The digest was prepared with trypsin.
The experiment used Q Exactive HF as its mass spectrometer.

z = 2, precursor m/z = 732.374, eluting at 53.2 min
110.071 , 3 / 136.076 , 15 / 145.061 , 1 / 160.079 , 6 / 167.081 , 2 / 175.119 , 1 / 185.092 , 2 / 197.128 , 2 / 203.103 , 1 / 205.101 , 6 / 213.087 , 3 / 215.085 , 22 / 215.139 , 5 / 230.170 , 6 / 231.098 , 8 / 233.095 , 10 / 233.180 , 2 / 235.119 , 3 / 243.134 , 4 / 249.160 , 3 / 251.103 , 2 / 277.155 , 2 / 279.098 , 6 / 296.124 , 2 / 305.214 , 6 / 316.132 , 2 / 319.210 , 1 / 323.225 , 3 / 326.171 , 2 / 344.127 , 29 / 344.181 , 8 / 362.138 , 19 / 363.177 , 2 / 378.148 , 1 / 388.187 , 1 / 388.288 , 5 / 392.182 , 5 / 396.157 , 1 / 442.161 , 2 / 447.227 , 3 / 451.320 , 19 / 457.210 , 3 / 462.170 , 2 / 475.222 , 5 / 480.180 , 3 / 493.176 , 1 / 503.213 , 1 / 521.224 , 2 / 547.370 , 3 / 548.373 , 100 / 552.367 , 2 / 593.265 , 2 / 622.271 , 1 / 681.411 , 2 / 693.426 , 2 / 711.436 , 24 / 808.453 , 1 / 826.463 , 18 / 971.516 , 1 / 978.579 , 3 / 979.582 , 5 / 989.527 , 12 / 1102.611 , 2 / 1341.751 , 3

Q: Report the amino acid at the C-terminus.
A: Lysine (K)

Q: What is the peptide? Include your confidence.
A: MTELYDYPK(+304.21)
Confidence in the match: 99%

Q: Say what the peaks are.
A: 548.373 = y2, 344.127 = b3-H2O, 711.436 = y3, 215.085 = b2-H2O, 451.320 = y1, 362.138 = b3, 826.463 = y4, 136.076 = imm. Y, 989.527 = y5, 233.095 = b2, 344.181 = TEL internal, 231.098 = TE internal, 279.098 = YD internal, 305.214 = tag ion, 205.101 = a2, 392.182 = LYD internal, 475.222 = b4, 215.139 = EL-CO internal, 243.134 = EL internal, 213.087 = TE-H2O internal, 447.227 = a4, 457.210 = b4-H2O, 249.160 = LY-CO internal, 251.103 = YD-CO internal, 277.155 = LY internal, 1102.611 = y6, 693.426 = y3-H2O, 521.224 = ELYD internal, 326.171 = TEL-H2O internal, 442.161 = YDY internal, 203.103 = TE-CO internal, 808.453 = y4-H2O, 971.516 = y5-H2O

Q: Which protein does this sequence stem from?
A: Prolyl endopeptidase (Prep, O70196), residues 67 to 75.

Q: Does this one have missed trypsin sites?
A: The peptide contains none.

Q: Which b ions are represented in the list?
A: b2, b3 and b4.

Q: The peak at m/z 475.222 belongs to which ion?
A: Ion b4 is the peak at m/z 475.222: the first 4 residues (MTEL), charge 1+.